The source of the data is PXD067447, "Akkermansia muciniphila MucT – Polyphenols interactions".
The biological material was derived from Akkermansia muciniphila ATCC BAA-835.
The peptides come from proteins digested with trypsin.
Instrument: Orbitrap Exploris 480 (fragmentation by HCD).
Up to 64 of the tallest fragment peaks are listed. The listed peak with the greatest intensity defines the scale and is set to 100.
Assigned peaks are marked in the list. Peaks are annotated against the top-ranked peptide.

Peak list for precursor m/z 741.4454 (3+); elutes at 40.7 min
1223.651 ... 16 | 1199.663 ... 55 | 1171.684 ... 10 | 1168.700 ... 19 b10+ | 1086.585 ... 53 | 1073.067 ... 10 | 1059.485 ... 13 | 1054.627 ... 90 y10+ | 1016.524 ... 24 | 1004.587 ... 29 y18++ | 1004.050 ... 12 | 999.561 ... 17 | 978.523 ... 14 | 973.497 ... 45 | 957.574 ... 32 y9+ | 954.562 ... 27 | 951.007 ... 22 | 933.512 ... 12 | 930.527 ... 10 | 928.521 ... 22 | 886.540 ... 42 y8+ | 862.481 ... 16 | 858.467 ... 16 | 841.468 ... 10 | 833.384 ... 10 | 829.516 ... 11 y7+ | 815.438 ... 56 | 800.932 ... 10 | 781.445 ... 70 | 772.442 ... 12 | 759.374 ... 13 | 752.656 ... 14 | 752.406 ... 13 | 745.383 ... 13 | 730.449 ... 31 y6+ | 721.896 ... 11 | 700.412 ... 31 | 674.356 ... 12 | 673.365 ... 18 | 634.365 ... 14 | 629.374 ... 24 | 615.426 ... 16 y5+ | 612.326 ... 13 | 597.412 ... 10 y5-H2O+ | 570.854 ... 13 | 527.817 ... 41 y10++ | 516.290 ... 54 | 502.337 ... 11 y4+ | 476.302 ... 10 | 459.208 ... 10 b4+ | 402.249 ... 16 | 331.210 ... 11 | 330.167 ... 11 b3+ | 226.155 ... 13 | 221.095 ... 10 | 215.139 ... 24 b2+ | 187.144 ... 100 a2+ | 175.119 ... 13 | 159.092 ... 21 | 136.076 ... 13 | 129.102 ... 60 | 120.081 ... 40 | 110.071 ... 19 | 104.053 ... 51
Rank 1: TIDELKKLNLPAGVDITIRI 99%
Mods: none
Monoisotopic mass: 2221.3046 Da
Error: +4.4 ppm
Intensity explained: 31%
Cleavages seen: 10 of 19
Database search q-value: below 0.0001
Source protein: Small ribosomal subunit protein uS10 (rpsJ, B2UMU1)
Position in protein: 83-102
Protein's organism: Akkermansia muciniphila
Observed mass: 2221.314 Da
Another precursor seems to contribute: SVTRTEALDLIKDGTVSGGMIPKIHSAIDALNAGVR, 5+, precursor 742.01. Ions: 175.119: y1+, 331.210: y3+, 402.249: y4+, 516.290: y5+, 629.374: y6+, 700.412: y7+, 745.383: b7+, 815.438: y8+, 858.467: b8+, 928.521: y9+, 973.497: b9+, 999.561: y10+, 1086.585: b10+, 1199.663: b11+, 1223.651: y12+